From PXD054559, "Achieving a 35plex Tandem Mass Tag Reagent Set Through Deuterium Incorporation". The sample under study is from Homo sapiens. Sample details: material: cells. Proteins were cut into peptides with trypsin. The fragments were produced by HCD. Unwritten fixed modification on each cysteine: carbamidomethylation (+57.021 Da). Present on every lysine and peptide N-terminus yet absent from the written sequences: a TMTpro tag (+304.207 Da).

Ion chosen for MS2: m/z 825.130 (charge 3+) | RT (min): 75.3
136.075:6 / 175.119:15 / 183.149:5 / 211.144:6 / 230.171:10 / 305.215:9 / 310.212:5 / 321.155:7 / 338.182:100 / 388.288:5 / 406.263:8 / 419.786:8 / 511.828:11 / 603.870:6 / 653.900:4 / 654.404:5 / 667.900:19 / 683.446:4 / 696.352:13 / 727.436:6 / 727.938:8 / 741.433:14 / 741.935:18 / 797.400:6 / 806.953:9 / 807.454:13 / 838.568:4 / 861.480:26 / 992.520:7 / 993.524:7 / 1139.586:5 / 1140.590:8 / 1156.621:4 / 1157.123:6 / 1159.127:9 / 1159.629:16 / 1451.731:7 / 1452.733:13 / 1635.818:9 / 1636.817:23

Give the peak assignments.
  136.08 immonium Y
  175.12 y1
  183.15 internal PL-28
  211.14 internal PL
  305.22 tag ion
  310.21 internal PLV
  321.16 y2-17
  338.18 y2
  406.26 b1
  419.79 b2^2+
  511.83 b4^2+
  603.87 b6^2+
  667.90 b7^2+
  741.43 b8^2+
  741.94 b8^2+ iso1
  806.95 b9^2+
  807.45 b9^2+ iso1
  838.57 b2
  861.48 y7
  992.52 y8
  993.52 y8 iso1
  1139.59 y9
  1451.73 y12
  1635.82 y14

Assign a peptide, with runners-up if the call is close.
TKPSPSQFMPLVVDYR (prob. 99%)

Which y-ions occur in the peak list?
y1, y2, y7, y8, y9, y12 and y14.

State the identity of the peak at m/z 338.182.
Peak at m/z 338.182, assigned y2: the last 2 residues (YR), charge 1+.

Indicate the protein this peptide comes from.
Polyribonucleotide nucleotidyltransferase 1, mitochondrial (PNPT1, Q8TCS8), residues 88 to 103.